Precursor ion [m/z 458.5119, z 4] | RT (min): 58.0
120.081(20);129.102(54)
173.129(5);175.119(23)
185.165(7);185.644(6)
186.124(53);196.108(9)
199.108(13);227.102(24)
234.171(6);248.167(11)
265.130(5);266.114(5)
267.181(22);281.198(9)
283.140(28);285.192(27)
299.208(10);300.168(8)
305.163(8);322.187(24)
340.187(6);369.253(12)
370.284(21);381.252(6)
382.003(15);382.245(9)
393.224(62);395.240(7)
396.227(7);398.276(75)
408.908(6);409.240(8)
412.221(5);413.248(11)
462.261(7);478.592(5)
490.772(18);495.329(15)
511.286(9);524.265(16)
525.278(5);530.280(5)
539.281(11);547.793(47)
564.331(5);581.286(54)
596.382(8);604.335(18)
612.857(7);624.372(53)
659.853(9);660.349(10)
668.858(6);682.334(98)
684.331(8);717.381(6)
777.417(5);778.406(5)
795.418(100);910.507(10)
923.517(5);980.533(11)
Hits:
1. GKVIPELNGKLTGMAFR: 50%
2. GKVLPELNGKLTGMAFR: 50%
The I/L forms fit the peaks equally well.
Neutral mass: 1830.018 Da
Fragment assignments, taking the likeliest candidate: imm(F) at 120.08, y1 at 175.12, b2 at 186.12, int PE-CO at 199.11, int PE at 227.10, b5²⁺ at 248.17, b3-H2O at 267.18, b3 at 285.19, int GKL at 299.21, int NGK at 300.17, y2-NH3 at 305.16, y2 at 322.19, int IPE at 340.19, a4 at 370.28, b4-NH3 at 381.25, y3 at 393.22, b4 at 398.28, int LNGK at 413.25, y8²⁺ at 462.26, y13³⁺ at 478.59, y9²⁺ at 490.77, b5 at 495.33, y4 at 524.27, y10-NH3²⁺ at 539.28, y10²⁺ at 547.79, y5 at 581.29, y11²⁺ at 604.34, b6 at 624.37, y12-H2O²⁺ at 659.85, y12-NH3²⁺ at 660.35, y12²⁺ at 668.86, y6 at 682.33, y13²⁺ at 717.38, y7 at 795.42, y8 at 923.52, y9 at 980.53

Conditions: The study covers Escherichia coli and Homo sapiens. Sample details: strain: A549; material: cells. No protease was used to prepare these peptides. Mass spectrometer Orbitrap Exploris 480, fragmentation HCD.